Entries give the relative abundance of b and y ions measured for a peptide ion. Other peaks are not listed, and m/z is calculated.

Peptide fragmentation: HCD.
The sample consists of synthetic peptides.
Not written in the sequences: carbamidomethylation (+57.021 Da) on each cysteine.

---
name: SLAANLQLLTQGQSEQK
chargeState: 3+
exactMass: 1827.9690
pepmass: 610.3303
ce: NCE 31
mz: [138.089, 147.113, 201.123, 272.160, 275.171, 343.198, 404.214, 453.220, 457.241, 491.246, 570.325, 619.305, 676.326, 698.383, 779.415, 804.385, 811.467, 871.476, 905.432, 1018.516, 1131.600, 1210.679, 1259.659]
intensity: [0.01, 0.49, 1.00, 0.18, 0.06, 0.08, 0.05, 0.11, 0.10, 0.14, 0.07, 0.04, 0.34, 0.05, 0.01, 0.12, 0.11, 0.04, 0.35, 0.06, 0.06, 0.02, 0.01]
assignment: ["y2 2+", "y1", "b2", "b3", "y2", "b4", "y3", "y8 2+", "b5", "y4", "b6", "y5", "y6", "b7", "y14 2+", "y7", "b8", "y16 2+", "y8", "y9", "y10", "b12", "y11"]

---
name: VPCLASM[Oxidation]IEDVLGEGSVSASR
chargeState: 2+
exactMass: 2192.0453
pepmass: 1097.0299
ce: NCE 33
mz: [175.119, 197.128, 420.220, 663.342, 849.406, 962.490, 1061.559, 1176.585, 1305.628, 1418.712]
intensity: [1.00, 0.26, 0.24, 0.42, 0.92, 0.54, 0.34, 0.29, 0.55, 0.47]
assignment: ["y1", "b2", "y4", "y7", "y9", "y10", "y11", "y12", "y13", "y14"]

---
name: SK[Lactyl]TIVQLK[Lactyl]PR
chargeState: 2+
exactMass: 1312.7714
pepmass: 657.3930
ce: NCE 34
mz: [175.119, 272.172, 288.155, 389.203, 472.288, 502.287, 585.372, 713.430, 812.499, 925.583, 1026.631]
intensity: [0.33, 0.24, 0.35, 0.34, 0.35, 0.06, 0.28, 0.40, 0.60, 0.40, 1.00]
assignment: ["y1", "y2", "b2", "b3", "y3", "b4", "y4", "y5", "y6", "y7", "y8"]